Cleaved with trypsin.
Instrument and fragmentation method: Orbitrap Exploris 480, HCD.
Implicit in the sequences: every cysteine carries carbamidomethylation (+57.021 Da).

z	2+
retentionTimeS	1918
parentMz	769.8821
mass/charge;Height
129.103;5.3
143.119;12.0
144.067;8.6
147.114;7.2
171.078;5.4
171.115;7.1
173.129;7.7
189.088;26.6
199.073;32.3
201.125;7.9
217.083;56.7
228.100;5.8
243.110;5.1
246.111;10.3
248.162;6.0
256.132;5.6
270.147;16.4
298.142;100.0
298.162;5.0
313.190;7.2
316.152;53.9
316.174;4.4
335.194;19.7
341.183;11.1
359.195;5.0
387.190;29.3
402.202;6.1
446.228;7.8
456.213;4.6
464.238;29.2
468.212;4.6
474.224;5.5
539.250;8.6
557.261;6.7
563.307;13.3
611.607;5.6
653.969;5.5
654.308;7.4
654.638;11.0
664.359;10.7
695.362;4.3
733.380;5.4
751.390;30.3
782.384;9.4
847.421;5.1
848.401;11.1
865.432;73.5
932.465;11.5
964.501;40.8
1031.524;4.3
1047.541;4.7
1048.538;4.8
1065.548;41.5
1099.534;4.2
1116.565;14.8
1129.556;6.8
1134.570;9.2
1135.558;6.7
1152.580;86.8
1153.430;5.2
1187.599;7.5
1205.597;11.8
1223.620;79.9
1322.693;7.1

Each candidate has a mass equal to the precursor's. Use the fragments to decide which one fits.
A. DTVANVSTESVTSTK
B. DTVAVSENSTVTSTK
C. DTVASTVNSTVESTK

Answer C: DTVASTVNSTVESTK.

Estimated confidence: 0.99
Fragment matches: 298.142 b3-H2O | 1152.580 y11 | 1223.620 y12 | 865.432 y8 | 217.083 b2 | 316.152 b3 | 1065.548 y10 | 964.501 y9 | 199.073 b2-H2O | 751.390 y7 | 387.190 b4 | 464.238 y4 | 189.088 a2 | 335.194 y3 | 563.307 y5 | 143.119 internal VA-CO | 848.401 y8-NH3 | 664.359 y6 | 1134.570 y11-H2O | 201.125 internal TV | 446.228 y4-H2O | 173.129 internal TV-CO | 147.114 y1 | 171.115 internal VA | 1322.693 y13 | 1135.558 y11-NH3 | 557.261 b6-H2O | 402.202 internal STVN | 248.162 y2 | 474.224 b5 | 733.380 y7-H2O | 129.103 y1-H2O | 847.421 y8-H2O | 359.195 a4 | 1048.538 y10-H2O M+1 | 1047.541 y10-H2O | 456.213 b5-H2O